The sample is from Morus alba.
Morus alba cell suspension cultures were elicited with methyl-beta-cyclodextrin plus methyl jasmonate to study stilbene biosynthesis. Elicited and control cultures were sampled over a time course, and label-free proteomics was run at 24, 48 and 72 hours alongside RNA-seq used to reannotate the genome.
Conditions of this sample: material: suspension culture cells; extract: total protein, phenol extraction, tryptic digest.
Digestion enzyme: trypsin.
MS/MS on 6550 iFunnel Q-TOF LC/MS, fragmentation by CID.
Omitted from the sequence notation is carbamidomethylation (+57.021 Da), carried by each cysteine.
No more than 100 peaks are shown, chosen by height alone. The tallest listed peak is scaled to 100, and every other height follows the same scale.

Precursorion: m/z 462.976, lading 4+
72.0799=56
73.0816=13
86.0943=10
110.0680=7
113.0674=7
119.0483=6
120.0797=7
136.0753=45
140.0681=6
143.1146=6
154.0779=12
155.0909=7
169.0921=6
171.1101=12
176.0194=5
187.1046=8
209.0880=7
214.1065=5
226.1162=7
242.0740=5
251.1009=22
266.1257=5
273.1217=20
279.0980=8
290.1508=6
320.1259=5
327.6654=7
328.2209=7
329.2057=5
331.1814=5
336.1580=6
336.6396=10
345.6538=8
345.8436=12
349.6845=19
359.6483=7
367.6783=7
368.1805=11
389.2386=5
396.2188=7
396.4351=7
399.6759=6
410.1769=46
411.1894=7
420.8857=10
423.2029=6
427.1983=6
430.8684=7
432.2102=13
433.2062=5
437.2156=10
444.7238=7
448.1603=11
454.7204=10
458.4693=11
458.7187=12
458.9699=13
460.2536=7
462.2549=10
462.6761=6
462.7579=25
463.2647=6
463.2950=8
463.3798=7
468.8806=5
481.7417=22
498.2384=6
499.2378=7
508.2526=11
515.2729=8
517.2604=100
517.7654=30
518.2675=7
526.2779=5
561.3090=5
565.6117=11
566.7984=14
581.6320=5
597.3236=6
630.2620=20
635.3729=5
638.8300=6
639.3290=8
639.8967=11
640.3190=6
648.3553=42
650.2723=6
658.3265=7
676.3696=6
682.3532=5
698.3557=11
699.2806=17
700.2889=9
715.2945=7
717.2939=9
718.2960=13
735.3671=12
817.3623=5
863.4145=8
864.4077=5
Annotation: 290.1508 y2 +DR, 427.1983 y3 +H, 214.1065 y3²⁺, 498.2384 y4 +A, 863.4145 y7 +EHV, 432.2102 y7²⁺, 481.7417 y8²⁺ +V, 517.2604 y9²⁺ +A, 566.7984 y10²⁺ +V, 638.8300 y12²⁺ +GS, 266.1257 b2 +HQ, 410.1769 b4 +SG, 630.2620 b6 +YG, 717.2939 b7 +S, 273.1217 y2-NH3, 423.2029 y7-H2O²⁺, 508.2526 y9-H2O²⁺, 699.2806 b7-H2O, 399.6759 b8-H2O²⁺, 458.4693 parent-H2O⁴⁺, 458.7187 parent-NH3⁴⁺, 437.2156 AVEH internal, 72.0799 imm V, 136.0753 imm Y, 458.9699 parent-NH3⁴⁺ M+1, 517.7654 y9²⁺ M+1, 518.2675 y9²⁺ M+2, 639.3290 y12²⁺ M+1, 700.2889 b7-H2O M+1
ID: HQSGYGSVAVEHVAHDR
Conf.: near certain
Modified residues: none
Chemical formula: C78H117N27O26
Backbone bonds with an ion: 11 of 16
From protein: Uncharacterized protein (L484_013688, W9R1H4)
Position in protein: 117-133
Order not shown by the fragments: H1-Q2, S3-G4, E11-V13, D16-R17